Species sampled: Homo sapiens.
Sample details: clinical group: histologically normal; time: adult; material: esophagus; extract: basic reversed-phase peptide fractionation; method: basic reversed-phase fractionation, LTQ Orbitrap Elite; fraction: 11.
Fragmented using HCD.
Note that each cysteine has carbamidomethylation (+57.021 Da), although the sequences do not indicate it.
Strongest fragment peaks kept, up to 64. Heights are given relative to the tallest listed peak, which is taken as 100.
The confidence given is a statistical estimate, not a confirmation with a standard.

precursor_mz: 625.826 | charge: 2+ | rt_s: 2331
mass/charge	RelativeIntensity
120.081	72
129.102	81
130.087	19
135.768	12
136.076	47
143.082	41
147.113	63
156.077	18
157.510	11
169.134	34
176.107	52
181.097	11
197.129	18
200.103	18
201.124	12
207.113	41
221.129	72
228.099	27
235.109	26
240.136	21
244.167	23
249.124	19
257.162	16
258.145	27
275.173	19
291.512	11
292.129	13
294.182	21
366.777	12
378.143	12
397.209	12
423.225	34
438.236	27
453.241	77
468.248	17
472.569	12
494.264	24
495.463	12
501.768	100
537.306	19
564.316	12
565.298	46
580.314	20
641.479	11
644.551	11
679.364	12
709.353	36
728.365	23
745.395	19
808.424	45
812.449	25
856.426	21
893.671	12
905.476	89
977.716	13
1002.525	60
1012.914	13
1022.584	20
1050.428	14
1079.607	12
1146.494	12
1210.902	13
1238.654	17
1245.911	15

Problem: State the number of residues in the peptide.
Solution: A total of 11 residues.

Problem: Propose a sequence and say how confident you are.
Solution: FTPPVQ(deam)AAYQK [firm]

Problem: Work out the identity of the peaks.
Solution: {"120.081": "imm. F", "129.102": "y1-H2O+", "130.087": "y1-NH3+", "136.076": "imm. Y", "143.082": "internal AA", "147.113": "y1+", "169.134": "internal PV-CO", "197.129": "internal PV", "207.113": "internal AY-CO", "221.129": "a2+", "235.109": "internal AY", "249.124": "b2+", "257.162": "y2-H2O+", "258.145": "y2-NH3+", "275.173": "y2+", "292.129": "internal YQ", "294.182": "internal PPV", "397.209": "internal PVQ(deam)A", "423.225": "internal PPVQ(deam)", "438.236": "y3+", "453.241": "y8++", "468.248": "internal PVQ(deam)AA", "494.264": "internal PPVQ(deam)A", "501.768": "y9++", "565.298": "internal PPVQ(deam)AA", "580.314": "y5+", "709.353": "y6+", "808.424": "y7+", "905.476": "y8+", "1002.525": "y9+"}

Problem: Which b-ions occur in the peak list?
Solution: b2.

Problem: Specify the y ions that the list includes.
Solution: y1, y2, y3, y5, y6, y7, y8 and y9.

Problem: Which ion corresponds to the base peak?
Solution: The signal at m/z 501.768 is annotated y9++: the last 9 residues (PPVQAAYQK), charge 2+.

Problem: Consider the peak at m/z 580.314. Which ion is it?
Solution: The ion y5+ gives the peak at m/z 580.314; it corresponds to the last 5 residues (AAYQK), charge 1+.